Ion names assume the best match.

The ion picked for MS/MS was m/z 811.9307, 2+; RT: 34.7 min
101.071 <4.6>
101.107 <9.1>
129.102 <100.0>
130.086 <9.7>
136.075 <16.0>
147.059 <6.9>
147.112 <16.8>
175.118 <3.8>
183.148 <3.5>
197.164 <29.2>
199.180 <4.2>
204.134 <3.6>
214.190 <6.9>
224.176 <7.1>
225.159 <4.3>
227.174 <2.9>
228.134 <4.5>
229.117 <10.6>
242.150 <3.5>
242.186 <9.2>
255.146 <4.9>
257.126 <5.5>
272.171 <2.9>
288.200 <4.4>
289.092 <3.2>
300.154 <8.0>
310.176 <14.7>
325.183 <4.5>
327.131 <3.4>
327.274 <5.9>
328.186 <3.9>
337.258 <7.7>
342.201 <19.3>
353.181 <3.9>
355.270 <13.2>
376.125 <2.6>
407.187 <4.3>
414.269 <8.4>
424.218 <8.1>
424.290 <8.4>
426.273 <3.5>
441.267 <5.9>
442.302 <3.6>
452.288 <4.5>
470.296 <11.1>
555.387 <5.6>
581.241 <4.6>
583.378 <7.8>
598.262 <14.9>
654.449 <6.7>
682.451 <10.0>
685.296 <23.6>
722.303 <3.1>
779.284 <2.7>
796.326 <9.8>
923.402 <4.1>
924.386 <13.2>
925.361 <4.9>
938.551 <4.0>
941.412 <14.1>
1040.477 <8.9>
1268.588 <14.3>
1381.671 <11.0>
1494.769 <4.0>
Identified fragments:
129.10  y1-H2O
685.30  y5
342.20  int. LLD
147.11  y1
136.08  immonium Y
598.26  y4
310.18  y2
1268.59  y10
941.41  y7
355.27  b3
924.39  y7-NH3
470.30  b4
1381.67  y11
229.12  int. LD
682.45  b6
796.33  y6-NH3
130.09  y1-NH3
242.19  b2
101.11  a1
1040.48  y8
424.22  y3
583.38  b5
337.26  b3-H2O
224.18  b2-H2O
214.19  a2
654.45  a6
327.27  a3
441.27  int. LDLV
555.39  a5
581.24  y4-NH3
101.07  immonium Q
228.13  int. VQ
452.29  b4-H2O
225.16  b2-NH3
199.18  int. LL-CO
923.40  y7-H2O
1494.77  y12
328.19  int. DLV
442.30  a4
227.17  int. LL
376.13  int. SC[Propionamide]N
Matches:
1) KLLDLVQQSC[Propionamide]NYK: probable
Matched intensity: 78%
Source protein: NHP2-like protein 1 (SNU13, P55769)
Residues: 21-33
Residues the ladder does not order: none

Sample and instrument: Biological source: Homo sapiens. The proteins had been digested by trypsin. Fragmentation by HCD; spectra measured on LTQ Orbitrap Velos.